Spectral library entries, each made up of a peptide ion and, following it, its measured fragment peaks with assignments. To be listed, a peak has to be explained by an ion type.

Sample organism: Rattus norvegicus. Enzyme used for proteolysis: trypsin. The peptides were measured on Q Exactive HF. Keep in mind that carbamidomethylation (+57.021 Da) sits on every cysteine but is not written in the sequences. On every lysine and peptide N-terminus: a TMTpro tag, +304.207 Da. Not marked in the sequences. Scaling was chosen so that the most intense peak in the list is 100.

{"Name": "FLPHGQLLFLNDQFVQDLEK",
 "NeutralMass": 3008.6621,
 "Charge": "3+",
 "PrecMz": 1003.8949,
 "peaks": {"1097.643": [100, "b7"], "984.559": [100, "b6"], "1210.727": [81, "b8"], "1357.797": [52, "b9"], "565.367": [41, "b2"], "451.320": [38, "y1"], "936.533": [35, "y5"], "1699.949": [34, "b12"], "808.474": [33, "y4"], "799.479": [31, "b4"], "693.447": [28, "y3"], "1069.648": [27, "a7"], "1828.008": [26, "b13"], "1035.601": [25, "y6"], "580.363": [25, "y2"], "956.564": [24, "a6"], "856.500": [23, "b5"], "1470.882": [18, "b10"], "1329.802": [17, "a9"], "452.283": [16, "b1"], "919.507": [15, "y5-NH3"], "1164.659": [14, "y7-H2O"], "1182.732": [13, "a8"], "1182.663": [12, "y7"], "1584.927": [12, "b11"], "1975.078": [11, "b14"], "305.215": [10, "intact tag"], "1539.800": [9, "y10"], "1810.986": [8, "b13-NH3"], "120.081": [8, "imm(F)"], "771.484": [7, "a4"], "110.071": [7, "imm(H)"], "1800.012": [7, "a13"], "1293.706": [7, "y8-NH3"], "1310.734": [6, "y8"], "1947.086": [6, "a14"], "918.521": [6, "y5-H2O"], "662.420": [5, "b3"], "1958.055": [5, "b14-NH3"], "244.093": [5, "internal DQ"], "1682.923": [5, "b12-NH3"], "646.367": [5, "internal PHGQLL"]}}
Estimated probability: 99%